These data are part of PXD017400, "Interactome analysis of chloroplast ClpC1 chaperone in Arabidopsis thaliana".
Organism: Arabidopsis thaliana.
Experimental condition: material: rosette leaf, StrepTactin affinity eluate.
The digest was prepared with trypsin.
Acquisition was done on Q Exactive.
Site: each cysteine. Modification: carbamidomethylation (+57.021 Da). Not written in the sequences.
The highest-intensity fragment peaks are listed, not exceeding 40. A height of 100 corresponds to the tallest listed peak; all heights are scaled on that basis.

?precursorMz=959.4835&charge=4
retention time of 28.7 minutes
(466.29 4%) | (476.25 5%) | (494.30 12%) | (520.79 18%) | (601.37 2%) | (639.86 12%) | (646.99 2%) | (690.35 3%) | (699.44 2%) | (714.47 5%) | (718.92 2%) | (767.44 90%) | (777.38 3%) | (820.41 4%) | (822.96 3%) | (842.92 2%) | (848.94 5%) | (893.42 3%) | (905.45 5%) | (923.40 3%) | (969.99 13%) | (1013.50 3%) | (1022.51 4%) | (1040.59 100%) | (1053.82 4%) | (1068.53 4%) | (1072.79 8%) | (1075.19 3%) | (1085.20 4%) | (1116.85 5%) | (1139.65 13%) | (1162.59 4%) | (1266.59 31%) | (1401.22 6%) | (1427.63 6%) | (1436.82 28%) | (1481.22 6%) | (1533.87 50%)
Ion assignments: 1040.59 (y10), 767.44 (y15²⁺), 1533.87 (y15), 1436.82 (y14), 520.79 (y10²⁺), 1139.65 (y11), 494.30 (int. PPTVV), 476.25 (b4), 714.47 (y6), 822.96 (y16-NH3²⁺), 690.35 (b6), 718.92 (y14²⁺), 601.37 (y5)
Candidates, best first:
* TVQFVDWCPTGFKCGINYQPPTVVPGGDLAKVQR (0.60)
Measured neutral mass: 3833.905 Da